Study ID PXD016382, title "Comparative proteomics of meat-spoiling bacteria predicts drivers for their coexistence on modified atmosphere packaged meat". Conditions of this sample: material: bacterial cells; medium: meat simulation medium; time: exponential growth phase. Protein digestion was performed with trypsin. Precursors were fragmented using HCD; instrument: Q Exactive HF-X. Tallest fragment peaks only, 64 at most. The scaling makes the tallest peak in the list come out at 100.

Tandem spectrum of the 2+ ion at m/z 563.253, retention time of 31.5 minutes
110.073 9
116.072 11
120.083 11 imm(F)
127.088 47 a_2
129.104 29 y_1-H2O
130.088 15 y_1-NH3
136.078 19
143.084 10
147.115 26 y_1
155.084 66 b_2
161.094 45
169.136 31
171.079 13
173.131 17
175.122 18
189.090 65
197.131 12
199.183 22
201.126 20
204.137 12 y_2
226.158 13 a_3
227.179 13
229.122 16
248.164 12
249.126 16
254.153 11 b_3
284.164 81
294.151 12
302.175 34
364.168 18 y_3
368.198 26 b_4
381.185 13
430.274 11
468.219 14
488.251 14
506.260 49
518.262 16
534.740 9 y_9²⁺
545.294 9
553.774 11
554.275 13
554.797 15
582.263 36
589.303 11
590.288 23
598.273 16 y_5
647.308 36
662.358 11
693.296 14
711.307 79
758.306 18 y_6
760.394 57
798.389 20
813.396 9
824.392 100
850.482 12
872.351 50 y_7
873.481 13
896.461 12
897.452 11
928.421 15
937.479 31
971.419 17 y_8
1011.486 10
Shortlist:
1. GPVNC(cam)SFC(cam)GK 99%
Modified residues: carbamidomethylation on C5 and carbamidomethylation on C8 | Intensity explained: 25% | Bond coverage: 8 of 9 | Order taken from the database: S6-F7